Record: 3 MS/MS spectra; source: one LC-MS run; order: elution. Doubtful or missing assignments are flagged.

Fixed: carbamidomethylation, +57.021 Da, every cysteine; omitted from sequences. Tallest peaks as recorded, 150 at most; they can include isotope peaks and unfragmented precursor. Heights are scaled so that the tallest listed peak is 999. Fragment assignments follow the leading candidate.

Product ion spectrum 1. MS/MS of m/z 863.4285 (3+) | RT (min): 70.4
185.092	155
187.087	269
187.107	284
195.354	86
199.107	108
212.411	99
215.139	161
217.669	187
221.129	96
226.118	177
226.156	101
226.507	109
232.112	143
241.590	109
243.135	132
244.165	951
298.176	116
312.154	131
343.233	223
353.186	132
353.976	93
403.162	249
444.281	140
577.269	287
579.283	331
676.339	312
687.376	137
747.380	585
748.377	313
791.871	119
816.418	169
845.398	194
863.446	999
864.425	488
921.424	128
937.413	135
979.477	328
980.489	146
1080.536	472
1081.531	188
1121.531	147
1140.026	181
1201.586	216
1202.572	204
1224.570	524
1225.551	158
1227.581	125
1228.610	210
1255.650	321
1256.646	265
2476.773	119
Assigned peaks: none made
Sequence: no peptide assigned
Measured neutral mass: 2587.264 Da

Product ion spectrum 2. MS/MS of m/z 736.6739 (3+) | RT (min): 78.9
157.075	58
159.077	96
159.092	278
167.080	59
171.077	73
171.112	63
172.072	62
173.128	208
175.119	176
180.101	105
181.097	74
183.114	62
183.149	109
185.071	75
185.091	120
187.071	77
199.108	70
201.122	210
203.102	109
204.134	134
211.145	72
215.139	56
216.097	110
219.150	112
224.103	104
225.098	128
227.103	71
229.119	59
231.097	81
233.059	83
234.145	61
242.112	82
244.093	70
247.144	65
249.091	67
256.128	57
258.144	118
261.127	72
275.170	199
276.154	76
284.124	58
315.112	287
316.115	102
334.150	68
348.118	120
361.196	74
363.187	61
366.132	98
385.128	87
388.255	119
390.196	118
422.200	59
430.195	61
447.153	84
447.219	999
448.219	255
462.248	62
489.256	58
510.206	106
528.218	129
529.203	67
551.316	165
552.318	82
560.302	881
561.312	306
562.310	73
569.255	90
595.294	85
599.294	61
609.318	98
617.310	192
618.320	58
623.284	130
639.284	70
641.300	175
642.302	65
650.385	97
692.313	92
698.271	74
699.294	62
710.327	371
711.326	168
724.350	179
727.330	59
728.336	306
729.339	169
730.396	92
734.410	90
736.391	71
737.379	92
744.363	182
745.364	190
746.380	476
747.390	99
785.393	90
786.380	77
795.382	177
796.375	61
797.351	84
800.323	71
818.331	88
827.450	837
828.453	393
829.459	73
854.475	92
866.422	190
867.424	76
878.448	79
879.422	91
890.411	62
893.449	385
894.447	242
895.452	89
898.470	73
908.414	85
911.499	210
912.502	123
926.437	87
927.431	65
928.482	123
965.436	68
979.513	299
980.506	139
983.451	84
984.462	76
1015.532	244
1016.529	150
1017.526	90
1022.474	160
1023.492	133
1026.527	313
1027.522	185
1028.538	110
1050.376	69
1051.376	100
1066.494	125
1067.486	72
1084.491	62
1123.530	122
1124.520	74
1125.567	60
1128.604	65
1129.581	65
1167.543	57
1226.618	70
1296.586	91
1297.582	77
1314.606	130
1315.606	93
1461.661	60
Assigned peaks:
ion	m/z
y6	827.45
y6 13C	828.45
imm(W)	159.09
y8	1015.53
y4	617.31
y1	175.12
y8 13C	1016.53
y7	928.48
b3-H2O	348.12
b3	366.13
y5	730.40
y8 13C2	1017.53
y2	361.20
y6 13C2	829.46
b4	529.20
y9	1128.60
y4 13C	618.32
y3	489.26
Sequence: DSYYM[+15.9949]TSSQLSTPLQQWR as its M+1 isotope
Probability: 98%
Lower-ranked matches: none
Modifications: oxidation on M5
Measured neutral mass: 2207.000 Da (M+1 peak)

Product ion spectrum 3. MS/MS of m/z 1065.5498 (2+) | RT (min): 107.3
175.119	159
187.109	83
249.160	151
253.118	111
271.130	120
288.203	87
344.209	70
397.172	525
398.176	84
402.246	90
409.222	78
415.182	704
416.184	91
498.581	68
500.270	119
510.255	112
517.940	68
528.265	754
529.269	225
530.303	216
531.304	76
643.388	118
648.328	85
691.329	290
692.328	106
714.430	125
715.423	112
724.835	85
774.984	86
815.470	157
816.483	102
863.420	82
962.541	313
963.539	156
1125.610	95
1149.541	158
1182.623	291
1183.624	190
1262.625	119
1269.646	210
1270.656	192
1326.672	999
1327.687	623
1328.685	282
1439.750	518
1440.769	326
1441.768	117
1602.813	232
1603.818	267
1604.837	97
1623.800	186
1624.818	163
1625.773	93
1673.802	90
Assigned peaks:
ion	m/z
y12	1326.67
b5	528.27
b4	415.18
b4-H2O	397.17
y13	1439.75
y8	962.54
y10	1182.62
b6	691.33
y14 13C	1603.82
y14	1602.81
b5 13C	529.27
y4	530.30
y11	1269.65
y11 13C	1270.66
y10 13C	1183.62
y1	175.12
y7	815.47
y8 13C	963.54
y6	714.43
b2	271.13
a5	500.27
y5	643.39
b5-H2O	510.26
b2-H2O	253.12
b6 13C	692.33
y9	1125.61
b4 13C	416.18
y3	402.25
y2	288.20
b4-H2O 13C	398.18
y4 13C	531.30
Sequence: [+42.0106]-IDSGLYLGSGYFTAIQNLR
Probability: 90%
Lower-ranked matches: none
Modifications: acetylation on the N-terminus
Error: +2.7 ppm
Measured neutral mass: 2129.085 Da

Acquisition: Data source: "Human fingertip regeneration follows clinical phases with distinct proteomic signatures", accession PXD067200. In terms of species, the sample is from Homo sapiens. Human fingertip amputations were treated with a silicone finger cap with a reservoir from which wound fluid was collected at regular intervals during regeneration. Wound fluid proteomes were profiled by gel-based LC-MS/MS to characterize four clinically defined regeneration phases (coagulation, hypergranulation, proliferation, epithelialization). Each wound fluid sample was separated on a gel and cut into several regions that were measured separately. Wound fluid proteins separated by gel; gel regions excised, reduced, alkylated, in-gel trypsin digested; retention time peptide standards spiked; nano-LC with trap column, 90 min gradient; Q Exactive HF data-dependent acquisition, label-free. For digestion, trypsin was used. The peptides were measured on Q Exactive HF.